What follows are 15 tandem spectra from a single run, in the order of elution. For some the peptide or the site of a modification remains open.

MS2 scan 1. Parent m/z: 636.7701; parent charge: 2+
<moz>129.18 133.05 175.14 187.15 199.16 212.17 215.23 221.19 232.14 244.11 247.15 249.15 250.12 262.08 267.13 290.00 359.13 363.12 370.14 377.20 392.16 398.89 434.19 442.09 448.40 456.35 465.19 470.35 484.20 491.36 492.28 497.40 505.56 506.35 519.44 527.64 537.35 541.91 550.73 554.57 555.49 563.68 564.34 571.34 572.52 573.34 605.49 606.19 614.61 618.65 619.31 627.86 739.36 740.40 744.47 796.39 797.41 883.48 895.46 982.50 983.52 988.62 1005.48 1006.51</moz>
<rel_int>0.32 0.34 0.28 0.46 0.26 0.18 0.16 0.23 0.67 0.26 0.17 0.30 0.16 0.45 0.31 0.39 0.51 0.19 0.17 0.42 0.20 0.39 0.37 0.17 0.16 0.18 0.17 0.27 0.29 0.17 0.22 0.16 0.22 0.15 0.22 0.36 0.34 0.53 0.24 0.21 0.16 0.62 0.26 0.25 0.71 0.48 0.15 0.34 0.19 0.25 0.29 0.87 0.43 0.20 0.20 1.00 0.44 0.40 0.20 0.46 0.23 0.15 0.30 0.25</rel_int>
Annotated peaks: 133.05 is a1, 175.14 is y1, 232.14 is y2, 262.08 is a2, 290.00 is b2, 359.13 is b3-18, 370.14 is y7^2, 377.20 is b3, 398.89 is y8^2, 434.19 is y4, 448.40 is y9^2, 571.34 is y5, 739.36 is y7, 740.40 is y7 M+1, 796.39 is y8, 797.41 is y8 M+1, 895.46 is y9, 982.50 is y10, 983.52 is y10 M+1
Top hit: C[+57.0215]ESVGPAHSDGR as its M+1 isotope
Reliability: highly likely
Theoretical neutral mass: 1270.5360 Da
Protein's organism: Homo sapiens

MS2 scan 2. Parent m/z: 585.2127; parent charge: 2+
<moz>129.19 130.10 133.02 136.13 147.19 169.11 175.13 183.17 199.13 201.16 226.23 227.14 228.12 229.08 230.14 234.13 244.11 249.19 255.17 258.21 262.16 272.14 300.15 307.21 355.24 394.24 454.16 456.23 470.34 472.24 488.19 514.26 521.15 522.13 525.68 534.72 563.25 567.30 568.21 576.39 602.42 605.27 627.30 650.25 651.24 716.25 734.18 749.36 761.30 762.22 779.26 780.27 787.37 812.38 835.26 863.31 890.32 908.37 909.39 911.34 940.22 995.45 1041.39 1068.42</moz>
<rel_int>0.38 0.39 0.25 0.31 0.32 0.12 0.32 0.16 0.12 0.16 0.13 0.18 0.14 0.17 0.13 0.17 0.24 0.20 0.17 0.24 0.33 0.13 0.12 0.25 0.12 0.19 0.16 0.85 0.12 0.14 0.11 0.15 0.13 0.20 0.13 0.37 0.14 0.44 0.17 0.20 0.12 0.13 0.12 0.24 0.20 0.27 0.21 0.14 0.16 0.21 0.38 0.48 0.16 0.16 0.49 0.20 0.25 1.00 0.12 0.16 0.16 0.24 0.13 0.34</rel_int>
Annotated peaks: nothing assigned
Top hit: unassigned

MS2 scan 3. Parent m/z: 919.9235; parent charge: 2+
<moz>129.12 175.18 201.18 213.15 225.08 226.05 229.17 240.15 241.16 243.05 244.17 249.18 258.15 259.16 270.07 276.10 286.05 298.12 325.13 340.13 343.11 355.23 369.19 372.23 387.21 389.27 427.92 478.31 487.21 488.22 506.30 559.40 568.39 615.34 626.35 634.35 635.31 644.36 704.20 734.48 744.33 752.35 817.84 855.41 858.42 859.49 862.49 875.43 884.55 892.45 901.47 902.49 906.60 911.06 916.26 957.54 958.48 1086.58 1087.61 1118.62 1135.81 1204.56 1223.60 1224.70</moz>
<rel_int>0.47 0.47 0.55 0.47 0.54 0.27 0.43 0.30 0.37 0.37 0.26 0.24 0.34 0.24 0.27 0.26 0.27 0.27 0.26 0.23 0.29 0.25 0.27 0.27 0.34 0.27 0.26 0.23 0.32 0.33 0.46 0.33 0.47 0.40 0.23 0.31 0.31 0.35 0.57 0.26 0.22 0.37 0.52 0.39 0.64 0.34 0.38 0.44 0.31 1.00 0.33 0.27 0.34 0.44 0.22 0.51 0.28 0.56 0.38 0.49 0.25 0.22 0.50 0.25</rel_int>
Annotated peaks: 175.18 is y1, 201.18 is a2, 229.17 is b2, 340.13 is b3-18, 487.21 is b4, 615.34 is b5 or y5, 734.48 is b6-18, 744.33 is y6, 752.35 is b6, 855.41 is y14^2, 859.49 is y7, 911.06 is parent-18^2, 1087.61 is y9
Top hit: EVEEQHEVN[+0.9840]EQLQAR
Reliability: about even
Other possibilities: EVEEQ[+0.9840]HEVNEQLQAR, less likely

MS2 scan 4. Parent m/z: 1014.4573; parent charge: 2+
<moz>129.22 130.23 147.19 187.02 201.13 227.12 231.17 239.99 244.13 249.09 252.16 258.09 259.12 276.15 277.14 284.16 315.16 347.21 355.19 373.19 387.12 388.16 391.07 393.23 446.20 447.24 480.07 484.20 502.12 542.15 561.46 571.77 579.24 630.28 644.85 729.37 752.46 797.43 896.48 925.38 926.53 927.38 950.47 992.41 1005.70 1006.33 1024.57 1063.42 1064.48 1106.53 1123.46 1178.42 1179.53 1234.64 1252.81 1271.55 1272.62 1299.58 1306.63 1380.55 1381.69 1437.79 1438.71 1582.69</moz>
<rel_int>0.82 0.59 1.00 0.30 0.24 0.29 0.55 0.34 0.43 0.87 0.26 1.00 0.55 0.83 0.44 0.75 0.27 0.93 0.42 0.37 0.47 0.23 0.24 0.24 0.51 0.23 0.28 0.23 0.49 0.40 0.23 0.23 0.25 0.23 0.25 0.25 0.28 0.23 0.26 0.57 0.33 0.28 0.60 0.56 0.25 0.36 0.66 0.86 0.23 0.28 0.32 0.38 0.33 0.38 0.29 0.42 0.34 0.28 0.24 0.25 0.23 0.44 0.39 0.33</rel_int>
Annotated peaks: nothing assigned
Top hit: unknown

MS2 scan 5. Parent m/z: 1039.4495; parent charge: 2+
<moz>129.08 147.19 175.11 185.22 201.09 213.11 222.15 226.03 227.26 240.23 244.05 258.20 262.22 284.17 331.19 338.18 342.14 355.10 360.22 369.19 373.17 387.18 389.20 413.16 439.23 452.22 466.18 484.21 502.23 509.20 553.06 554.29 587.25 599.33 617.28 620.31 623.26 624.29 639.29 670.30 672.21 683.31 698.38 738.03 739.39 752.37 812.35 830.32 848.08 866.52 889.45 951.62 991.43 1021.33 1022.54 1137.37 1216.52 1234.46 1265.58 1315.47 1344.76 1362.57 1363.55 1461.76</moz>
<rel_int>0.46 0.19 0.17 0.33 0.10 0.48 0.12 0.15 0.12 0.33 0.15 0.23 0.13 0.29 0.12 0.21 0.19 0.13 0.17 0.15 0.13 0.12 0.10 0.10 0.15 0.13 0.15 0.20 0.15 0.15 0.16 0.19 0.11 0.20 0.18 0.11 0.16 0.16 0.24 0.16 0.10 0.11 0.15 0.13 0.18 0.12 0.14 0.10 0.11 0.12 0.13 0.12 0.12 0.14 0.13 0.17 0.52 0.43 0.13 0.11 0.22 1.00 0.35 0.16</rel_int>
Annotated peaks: 129.08 is y1-18, 147.19 is y1, 240.23 is b2-18, 258.20 is b2, 262.22 is y2, 369.19 is b3-18, 387.18 is b3, 484.21 is b4-18, 502.23 is b4, 599.33 is b5-18, 617.28 is b5, 698.38 is b6-18, 889.45 is y8, 1137.37 is y10, 1265.58 is y11, 1362.57 is y12, 1363.55 is y12 M+1, 1461.76 is y13
Top hit: EKEDDVPQFTSAGENFDK with a sodium ion in place of a proton (+21.982 Da); the site is not settled
Reliability: highly likely
Protein's organism: Homo sapiens

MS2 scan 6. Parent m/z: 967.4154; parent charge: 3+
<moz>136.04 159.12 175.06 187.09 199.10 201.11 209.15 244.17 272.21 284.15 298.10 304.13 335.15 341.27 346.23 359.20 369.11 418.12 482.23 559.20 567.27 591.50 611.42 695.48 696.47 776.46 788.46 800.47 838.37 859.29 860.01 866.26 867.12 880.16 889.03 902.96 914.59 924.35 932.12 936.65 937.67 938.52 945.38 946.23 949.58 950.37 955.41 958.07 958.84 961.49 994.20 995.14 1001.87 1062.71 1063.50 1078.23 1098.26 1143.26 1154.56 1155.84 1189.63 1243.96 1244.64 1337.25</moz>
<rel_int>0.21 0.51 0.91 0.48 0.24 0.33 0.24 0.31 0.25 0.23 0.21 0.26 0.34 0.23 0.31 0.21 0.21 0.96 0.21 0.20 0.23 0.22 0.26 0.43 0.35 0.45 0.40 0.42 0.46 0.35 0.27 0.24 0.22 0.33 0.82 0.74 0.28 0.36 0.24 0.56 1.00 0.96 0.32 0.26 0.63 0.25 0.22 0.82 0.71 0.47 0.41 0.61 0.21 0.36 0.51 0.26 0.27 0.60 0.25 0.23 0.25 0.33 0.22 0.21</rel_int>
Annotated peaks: 159.12 is Imm-W, 175.06 is y1, 199.10 is a2, 209.15 is b2-18, 284.15 is b3, 304.13 is y2, 418.12 is y3, 482.23 is b5-18, 559.20 is y14^3, 695.48 is y12^2, 788.46 is y13^2, 800.47 is y7, 838.37 is y14^2, 866.26 is b23^3, 924.35 is y24^3, 937.67 is y16^2, 994.20 is y17^2, 1063.50 is y18^2, 1143.26 is y19^2, 1154.56 is y10-18, 1243.96 is y21^2, 1337.25 is y23^2
Top hit: EPGESDC[+57.0215]HLAEVWC[+57.0215]GSERPVADNER as its M+1 isotope
Reliability: almost certain
Theoretical neutral mass: 2898.2297 Da
Protein's organism: Homo sapiens

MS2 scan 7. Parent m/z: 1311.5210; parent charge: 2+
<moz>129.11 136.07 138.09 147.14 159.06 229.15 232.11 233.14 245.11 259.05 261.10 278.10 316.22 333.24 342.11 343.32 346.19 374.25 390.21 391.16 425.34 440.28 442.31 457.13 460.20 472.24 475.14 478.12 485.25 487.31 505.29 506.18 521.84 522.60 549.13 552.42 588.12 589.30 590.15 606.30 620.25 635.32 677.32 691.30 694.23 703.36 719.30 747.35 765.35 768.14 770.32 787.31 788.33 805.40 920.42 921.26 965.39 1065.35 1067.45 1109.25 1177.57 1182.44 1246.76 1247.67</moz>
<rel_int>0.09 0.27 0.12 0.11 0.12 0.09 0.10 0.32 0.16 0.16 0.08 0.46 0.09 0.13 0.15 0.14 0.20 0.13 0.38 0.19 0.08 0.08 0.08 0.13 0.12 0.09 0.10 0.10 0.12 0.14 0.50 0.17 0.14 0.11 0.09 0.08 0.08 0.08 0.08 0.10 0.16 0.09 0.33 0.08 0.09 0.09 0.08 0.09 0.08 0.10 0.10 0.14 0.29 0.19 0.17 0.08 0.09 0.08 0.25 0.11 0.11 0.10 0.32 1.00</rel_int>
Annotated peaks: 129.11 is y1-18, 147.14 is y1, 159.06 is Imm-W, 261.10 is b2-17, 278.10 is b2, 333.24 is y2, 374.25 is b3-17, 390.21 is y3, 391.16 is b3, 487.31 is y4-18, 505.29 is y4, 506.18 is b4, 620.25 is y5, 635.32 is b5, 677.32 is y6, 747.35 is b6-17, 787.31 is y7-18, 788.33 is y7-17, 805.40 is y7, 920.42 is y8, 921.26 is y8 M+1, 1067.45 is y9, 1182.44 is y10
Top hit: YNLDEETTSAGSGDDFDQGDN[+0.9840]GWK
Reliability: almost certain
Theoretical neutral mass: 2621.0314 Da
Protein's organism: Homo sapiens

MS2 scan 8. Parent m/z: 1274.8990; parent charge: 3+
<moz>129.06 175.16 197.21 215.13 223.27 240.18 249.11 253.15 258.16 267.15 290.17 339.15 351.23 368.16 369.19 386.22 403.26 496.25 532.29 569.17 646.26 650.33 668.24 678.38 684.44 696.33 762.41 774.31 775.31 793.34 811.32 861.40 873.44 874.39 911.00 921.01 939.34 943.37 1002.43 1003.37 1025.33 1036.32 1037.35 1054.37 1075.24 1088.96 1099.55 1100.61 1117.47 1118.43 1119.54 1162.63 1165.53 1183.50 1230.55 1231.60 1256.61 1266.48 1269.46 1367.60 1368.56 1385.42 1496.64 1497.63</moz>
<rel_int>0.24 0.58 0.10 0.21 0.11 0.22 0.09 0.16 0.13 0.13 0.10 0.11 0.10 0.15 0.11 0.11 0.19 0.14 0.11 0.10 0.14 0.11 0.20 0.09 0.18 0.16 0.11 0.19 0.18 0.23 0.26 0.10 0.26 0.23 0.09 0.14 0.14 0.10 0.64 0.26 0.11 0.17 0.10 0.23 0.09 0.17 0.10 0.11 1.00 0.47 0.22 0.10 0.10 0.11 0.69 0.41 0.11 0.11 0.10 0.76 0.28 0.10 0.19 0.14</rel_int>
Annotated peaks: 175.16 is y1, 215.13 is a2, 290.17 is y2, 339.15 is b3-18, 403.26 is y3, 532.29 is y4, 646.26 is y5, 668.24 is a6, 684.44 is y11^2, 696.33 is b6, 774.31 is y6, 793.34 is b7-18, 811.32 is b7, 873.44 is y7, 939.34 is b9, 943.37 is b17^2, 1002.43 is y8, 1003.37 is y8 M+1, 1036.32 is b10-18, 1054.37 is b10, 1088.96 is y18-18^2 or y28^3, 1117.47 is y9, 1118.43 is y9 M+1, 1183.50 is b11, 1230.55 is y10, 1231.60 is y10 M+1, 1266.48 is b12-18, 1367.60 is y11, 1368.56 is y11 M+1, 1385.42 is y23^2, 1496.64 is y12, 1497.63 is y12 M+1
Top hit: ELNSN[+0.9840]HDGADETSEKEQQEAIEHIDEVQNEIDR
Reliability: highly likely
Other possibilities: ELN[+0.9840]SNHDGADETSEKEQQEAIEHIDEVQNEIDR, less likely
Theoretical neutral mass: 3821.6736 Da
Protein's organism: Homo sapiens

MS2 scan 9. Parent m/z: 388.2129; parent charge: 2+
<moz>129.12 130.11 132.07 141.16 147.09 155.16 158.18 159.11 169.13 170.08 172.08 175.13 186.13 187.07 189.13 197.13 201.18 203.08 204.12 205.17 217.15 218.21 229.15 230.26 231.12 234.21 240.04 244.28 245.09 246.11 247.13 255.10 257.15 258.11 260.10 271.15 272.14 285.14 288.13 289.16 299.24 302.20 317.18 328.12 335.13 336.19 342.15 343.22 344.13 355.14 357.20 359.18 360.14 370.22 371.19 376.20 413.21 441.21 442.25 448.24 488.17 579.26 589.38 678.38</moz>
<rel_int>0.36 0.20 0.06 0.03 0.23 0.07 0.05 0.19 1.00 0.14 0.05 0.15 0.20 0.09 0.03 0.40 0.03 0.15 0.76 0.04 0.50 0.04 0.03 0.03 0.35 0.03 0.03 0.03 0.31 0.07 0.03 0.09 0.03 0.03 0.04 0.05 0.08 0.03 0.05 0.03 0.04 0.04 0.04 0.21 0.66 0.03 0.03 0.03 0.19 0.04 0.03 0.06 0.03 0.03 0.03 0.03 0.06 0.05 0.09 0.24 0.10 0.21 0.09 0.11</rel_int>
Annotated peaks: 129.12 is y1-18, 147.09 is y1, 169.13 is a2, 186.13 is y2-18, 197.13 is b2, 204.12 is y2, 317.18 is y3-18, 328.12 is b3, 335.13 is y3, 413.21 is a4, 441.21 is b4, 448.24 is y4, 579.26 is y5, 678.38 is y6
Top hit: PVMLMGK
Reliability: almost certain
Theoretical neutral mass: 774.4132 Da
Protein's organism: Homo sapiens

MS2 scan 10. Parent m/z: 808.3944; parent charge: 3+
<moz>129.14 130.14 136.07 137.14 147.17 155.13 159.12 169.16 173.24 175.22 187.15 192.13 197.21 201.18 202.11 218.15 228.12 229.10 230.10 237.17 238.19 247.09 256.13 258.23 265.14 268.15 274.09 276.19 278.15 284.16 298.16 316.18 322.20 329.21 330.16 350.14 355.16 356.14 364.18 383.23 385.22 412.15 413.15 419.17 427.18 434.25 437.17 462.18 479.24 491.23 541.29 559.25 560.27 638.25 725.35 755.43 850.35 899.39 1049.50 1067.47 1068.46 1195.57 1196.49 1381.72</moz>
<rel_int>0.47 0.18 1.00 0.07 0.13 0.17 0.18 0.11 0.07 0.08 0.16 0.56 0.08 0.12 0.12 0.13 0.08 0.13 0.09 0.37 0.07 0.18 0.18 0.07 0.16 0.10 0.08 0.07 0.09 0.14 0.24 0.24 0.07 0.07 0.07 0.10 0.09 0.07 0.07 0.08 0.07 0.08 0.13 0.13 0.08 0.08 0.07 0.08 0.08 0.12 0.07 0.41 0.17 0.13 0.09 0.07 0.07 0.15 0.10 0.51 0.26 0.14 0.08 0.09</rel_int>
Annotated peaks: 129.14 is y1-18, 136.07 is Imm-Y, 147.17 is y1, 159.12 is Imm-W, 201.18 is y2-17, 218.15 is y2, 237.17 is a2, 247.09 is b2-18, 265.14 is b2, 329.21 is y3-18, 350.14 is a3, 434.25 is y4, 491.23 is y5, 638.25 is y6, 725.35 is y7, 899.39 is y9, 1049.50 is y11-18, 1067.47 is y11, 1068.46 is y11 M+1, 1195.57 is y12, 1196.49 is y12 M+1, 1381.72 is y14
Top hit: YTLDSLYWSVKPASSSFGSEAK
Reliability: almost certain
Theoretical neutral mass: 2422.1693 Da
Protein's organism: Homo sapiens

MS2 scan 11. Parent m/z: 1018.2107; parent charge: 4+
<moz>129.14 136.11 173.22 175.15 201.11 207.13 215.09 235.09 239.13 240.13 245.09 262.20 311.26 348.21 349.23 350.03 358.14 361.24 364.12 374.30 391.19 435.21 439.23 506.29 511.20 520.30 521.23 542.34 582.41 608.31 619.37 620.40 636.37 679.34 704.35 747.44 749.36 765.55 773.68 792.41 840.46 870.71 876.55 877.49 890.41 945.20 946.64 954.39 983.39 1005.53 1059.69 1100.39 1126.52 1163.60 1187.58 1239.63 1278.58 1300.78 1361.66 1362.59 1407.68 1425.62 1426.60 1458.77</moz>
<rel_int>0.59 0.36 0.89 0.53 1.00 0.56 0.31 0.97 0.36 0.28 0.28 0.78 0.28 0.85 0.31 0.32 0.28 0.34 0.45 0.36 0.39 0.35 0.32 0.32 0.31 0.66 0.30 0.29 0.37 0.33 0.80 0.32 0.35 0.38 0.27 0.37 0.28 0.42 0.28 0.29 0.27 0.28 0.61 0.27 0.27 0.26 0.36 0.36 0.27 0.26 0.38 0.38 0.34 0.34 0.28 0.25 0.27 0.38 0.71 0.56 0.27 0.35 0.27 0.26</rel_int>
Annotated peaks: 173.22 is a2, 175.15 is y1, 201.11 is b2, 245.09 is y2-17, 262.20 is y2, 391.19 is y3, 520.30 is y4, 521.23 is y4 M+1, 542.34 is b5-18, 582.41 is y10^2, 619.37 is y5, 620.40 is y5 M+1, 704.35 is y12^2, 747.44 is y6, 792.41 is b7-18, 876.55 is y7, 877.49 is y7 M+1, 1005.53 is y8, 1100.39 is y19^2, 1163.60 is y10, 1239.63 is b22^2, 1278.58 is y11, 1407.68 is y12
Top hit: SLEETLHTVDLSSDDDLPHDEEALEDSAEEKVEESR as its M+1 isotope
Reliability: highly likely
Theoretical neutral mass: 4067.8091 Da
Protein's organism: Homo sapiens

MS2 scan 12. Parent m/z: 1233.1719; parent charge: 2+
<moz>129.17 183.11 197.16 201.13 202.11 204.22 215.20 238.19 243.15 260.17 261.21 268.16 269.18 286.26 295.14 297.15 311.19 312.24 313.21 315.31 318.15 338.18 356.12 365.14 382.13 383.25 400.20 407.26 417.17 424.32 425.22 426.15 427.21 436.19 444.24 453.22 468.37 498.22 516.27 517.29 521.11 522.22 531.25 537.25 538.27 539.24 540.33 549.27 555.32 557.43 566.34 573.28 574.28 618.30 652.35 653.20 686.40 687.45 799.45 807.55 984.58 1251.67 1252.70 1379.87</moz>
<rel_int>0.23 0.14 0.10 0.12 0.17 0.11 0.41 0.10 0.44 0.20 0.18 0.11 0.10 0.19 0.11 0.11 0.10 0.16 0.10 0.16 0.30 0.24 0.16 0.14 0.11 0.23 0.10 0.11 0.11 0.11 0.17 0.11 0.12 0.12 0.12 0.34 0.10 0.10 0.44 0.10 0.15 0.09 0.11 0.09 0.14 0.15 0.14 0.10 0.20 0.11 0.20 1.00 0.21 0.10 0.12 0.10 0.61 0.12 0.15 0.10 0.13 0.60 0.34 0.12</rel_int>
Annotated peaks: 129.17 is y1-18, 204.22 is y2, 215.20 is a2, 243.15 is b2, 318.15 is y4, 338.18 is b3-18, 356.12 is b3, 425.22 is b4-18, 498.22 is y6-18, 516.27 is y6, 517.29 is y6 M+1, 539.24 is b5-18, 549.27 is y12^2, 555.32 is y7-18, 573.28 is y7, 574.28 is y7 M+1, 652.35 is b6-18, 686.40 is y8, 687.45 is y8 M+1, 799.45 is y9, 984.58 is y11, 1251.67 is y14, 1252.70 is y14 M+1, 1379.87 is y15
Top hit: EILSNIN[+0.9840]GIMKPGLNAILGPTGGGK
Reliability: highly likely
Theoretical neutral mass: 2464.3359 Da
Protein's organism: Homo sapiens

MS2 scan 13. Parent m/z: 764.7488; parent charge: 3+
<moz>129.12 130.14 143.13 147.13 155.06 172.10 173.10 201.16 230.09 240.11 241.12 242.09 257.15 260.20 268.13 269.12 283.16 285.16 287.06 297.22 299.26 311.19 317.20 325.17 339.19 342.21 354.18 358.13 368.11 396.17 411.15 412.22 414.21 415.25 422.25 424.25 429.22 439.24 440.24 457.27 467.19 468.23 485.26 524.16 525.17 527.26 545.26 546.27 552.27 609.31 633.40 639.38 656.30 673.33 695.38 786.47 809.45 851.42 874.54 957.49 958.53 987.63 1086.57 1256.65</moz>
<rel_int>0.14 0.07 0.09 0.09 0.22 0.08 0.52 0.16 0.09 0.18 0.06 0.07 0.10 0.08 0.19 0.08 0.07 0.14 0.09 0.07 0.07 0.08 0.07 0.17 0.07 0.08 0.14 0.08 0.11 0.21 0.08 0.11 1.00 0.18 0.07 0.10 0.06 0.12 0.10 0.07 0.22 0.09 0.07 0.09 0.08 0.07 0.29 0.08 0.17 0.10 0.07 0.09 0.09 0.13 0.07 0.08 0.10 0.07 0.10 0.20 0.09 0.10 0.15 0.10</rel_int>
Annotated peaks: 129.12 is y1-18, 147.13 is y1, 173.10 is a2, 201.16 is b2, 230.09 is a3, 240.11 is b3-18, 242.09 is y2-18, 260.20 is y2, 297.22 is b4-18, 299.26 is y3-18, 317.20 is y3, 354.18 is b5-18, 414.21 is y4, 415.25 is y4 M+1, 457.27 is a6, 467.19 is b6-18, 468.23 is b6-18 M+1, 485.26 is b6, 527.26 is y5-18, 545.26 is y5, 546.27 is y5 M+1, 639.38 is b8, 656.30 is y6-17, 673.33 is y6, 786.47 is y7, 809.45 is b10, 874.54 is b19^2, 957.49 is y9, 958.53 is y9 M+1, 1086.57 is y10, 1256.65 is y12
Top hit: TVGGGLPGIGVQGLEGNLQMPGIK
Reliability: almost certain
Theoretical neutral mass: 2291.2308 Da
Protein's organism: Homo sapiens

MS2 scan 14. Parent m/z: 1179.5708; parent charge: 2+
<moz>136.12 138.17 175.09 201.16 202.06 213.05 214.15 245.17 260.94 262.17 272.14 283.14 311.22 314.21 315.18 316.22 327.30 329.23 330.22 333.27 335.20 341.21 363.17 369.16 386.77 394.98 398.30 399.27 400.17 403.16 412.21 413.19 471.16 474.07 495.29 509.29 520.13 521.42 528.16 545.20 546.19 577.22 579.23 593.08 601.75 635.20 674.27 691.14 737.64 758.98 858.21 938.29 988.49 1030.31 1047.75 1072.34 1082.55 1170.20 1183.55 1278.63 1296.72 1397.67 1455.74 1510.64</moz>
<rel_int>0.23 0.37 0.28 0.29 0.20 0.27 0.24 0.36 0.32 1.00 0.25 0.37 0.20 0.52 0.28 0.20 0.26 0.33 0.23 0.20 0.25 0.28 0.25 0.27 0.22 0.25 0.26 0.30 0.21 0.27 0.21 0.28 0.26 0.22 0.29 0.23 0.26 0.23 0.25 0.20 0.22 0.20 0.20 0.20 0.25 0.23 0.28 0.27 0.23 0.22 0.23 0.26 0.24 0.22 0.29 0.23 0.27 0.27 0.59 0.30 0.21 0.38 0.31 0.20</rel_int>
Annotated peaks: 175.09 is y1, 245.17 is y2-17, 262.17 is y2, 520.13 is b5, 521.42 is y5, 577.22 is b6, 635.20 is y6, 1082.55 is y10, 1183.55 is y11, 1278.63 is y12-18, 1296.72 is y12, 1397.67 is y13, 1510.64 is y14
Top hit: YGPMAGGTLLTLTGNYLNSGN[+0.9840]SR
Reliability: highly likely
Theoretical neutral mass: 2357.1322 Da
Protein's organism: Homo sapiens

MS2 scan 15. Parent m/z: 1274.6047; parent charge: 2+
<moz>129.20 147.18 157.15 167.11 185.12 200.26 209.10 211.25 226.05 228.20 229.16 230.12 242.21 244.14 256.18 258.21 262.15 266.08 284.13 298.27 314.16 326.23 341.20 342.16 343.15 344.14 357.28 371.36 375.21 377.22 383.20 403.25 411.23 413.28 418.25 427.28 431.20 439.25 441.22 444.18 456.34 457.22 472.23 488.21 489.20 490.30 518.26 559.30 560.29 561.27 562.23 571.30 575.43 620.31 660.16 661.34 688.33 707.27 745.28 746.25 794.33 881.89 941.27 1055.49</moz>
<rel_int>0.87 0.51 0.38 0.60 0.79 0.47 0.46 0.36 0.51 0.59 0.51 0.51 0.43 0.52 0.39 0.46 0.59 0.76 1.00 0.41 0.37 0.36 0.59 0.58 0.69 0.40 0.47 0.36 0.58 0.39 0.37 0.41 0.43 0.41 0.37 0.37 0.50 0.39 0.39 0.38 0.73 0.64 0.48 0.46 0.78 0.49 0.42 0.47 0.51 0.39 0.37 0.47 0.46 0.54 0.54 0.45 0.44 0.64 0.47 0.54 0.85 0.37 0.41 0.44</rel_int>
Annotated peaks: 147.18 is y1, 244.14 is b2, 262.15 is y2, 341.20 is b3, 375.21 is y3, 411.23 is b4-17, 489.20 is y4, 620.31 is y5, 707.27 is y6, 794.33 is y7, 1055.49 is y9
Top hit: DKPSVFSGLLGFEDNFSSMNLDK as its M+1 isotope
Reliability: almost certain
Theoretical neutral mass: 2546.1999 Da
Protein's organism: Homo sapiens

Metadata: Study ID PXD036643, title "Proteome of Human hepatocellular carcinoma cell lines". The sample originates from Homo sapiens. Proteomic profiling of nine commonly used hepatocellular carcinoma cell lines, with each cell line's digest fractionated by high-pH reversed-phase chromatography into six fractions and analysed by data-dependent LC-MS/MS. The aim is a proteome overview of the cell lines and a spectral library for DIA quantification. The runs here are the six fractions of one replicate of the HCCLM3 cell line. The sample: run type: fraction series; strain: HCCLM3; material: cultured cells; health: hepatocellular carcinoma; medium: DMEM with 10% fetal bovine serum; extract: whole-cell lysate tryptic peptides, high-pH reversed-phase fractionated; fraction: 1. Proteins were cut into peptides with trypsin. Instrument used: Q Exactive HF. Fragmentation used: HCD. Fragment m/z values are accurate only to about 0.5.